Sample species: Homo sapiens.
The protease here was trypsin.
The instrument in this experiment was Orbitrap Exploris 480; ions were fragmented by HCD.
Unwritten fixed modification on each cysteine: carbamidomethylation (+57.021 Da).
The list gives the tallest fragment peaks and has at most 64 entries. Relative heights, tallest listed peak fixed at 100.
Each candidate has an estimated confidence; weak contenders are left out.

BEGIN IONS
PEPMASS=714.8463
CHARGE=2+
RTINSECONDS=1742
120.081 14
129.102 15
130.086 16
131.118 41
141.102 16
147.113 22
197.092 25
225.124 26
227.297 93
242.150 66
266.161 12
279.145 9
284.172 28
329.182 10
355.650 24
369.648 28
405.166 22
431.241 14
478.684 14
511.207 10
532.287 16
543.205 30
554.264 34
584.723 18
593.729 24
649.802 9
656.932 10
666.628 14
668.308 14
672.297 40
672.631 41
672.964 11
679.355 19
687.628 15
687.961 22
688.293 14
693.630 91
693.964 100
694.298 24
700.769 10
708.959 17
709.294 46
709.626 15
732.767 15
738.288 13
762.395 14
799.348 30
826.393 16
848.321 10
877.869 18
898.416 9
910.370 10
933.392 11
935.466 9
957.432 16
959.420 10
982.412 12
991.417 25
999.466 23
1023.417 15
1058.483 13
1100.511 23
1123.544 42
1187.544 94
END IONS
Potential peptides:
#1 LQSTTVMNPYM[Oxidation]K [near certain]
PTMs: oxidation on M11; Molecular formula: C61H101N15O20S2; Intensity explained: 28%; Organism: Homo sapiens; Precursor neutral mass: 1427.678 Da
Explained peaks: {"129.102": "y1-H2O", "130.086": "y1-NH3", "147.113": "y1", "225.124": "b2-NH3", "242.150": "b2", "329.182": "b3", "554.264": "y4", "668.308": "y5", "799.348": "y6", "898.416": "y7", "935.466": "y8-CH4SO", "999.466": "y8", "1100.511": "y9", "1123.544": "y10-CH4SO", "1187.544": "y10"}